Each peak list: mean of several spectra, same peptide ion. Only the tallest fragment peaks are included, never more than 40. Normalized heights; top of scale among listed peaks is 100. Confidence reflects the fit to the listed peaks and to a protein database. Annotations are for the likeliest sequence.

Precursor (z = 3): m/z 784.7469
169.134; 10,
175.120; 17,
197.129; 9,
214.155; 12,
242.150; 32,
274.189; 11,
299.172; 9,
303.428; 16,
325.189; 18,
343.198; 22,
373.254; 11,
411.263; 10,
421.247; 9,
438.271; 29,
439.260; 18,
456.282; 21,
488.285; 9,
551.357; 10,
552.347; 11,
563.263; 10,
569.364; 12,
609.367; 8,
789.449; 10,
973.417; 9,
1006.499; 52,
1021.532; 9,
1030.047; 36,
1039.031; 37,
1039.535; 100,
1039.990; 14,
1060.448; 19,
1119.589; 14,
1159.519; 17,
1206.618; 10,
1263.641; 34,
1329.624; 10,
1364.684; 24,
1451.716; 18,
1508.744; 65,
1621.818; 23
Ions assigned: 175.12 -> y1 +R, 274.19 -> y2 +V, 373.25 -> y3 +V, 488.29 -> y4 +D, 789.45 -> y7 +STL, 1006.50 -> y9 +GC(cam), 1119.59 -> y10 +I, 1206.62 -> y11 +S, 1263.64 -> y12 +G, 1364.68 -> y13 +T, 1451.72 -> y14 +S, 1508.74 -> y15 +G, 1621.82 -> y16 +L, 343.20 -> y6-17^2+, 1030.05 -> y20-18^2+, 214.16 -> internal QL-28, 242.15 -> internal QL, 456.28 -> internal QLTI
Match: M(ox)KQLTILGSTGSIGC(cam)STLDVVR [99%]
PTMs: oxidation on M1 and carbamidomethylation on C15
Monoisotopic mass: 2351.2189 Da
Bond coverage: 13 of 21
Protein's organism: Escherichia coli
Order not fixed by the main ion series: M1-I6, G14-C15, S16-L18

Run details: Organism: Escherichia coli. Ion dissociation was performed by HCD.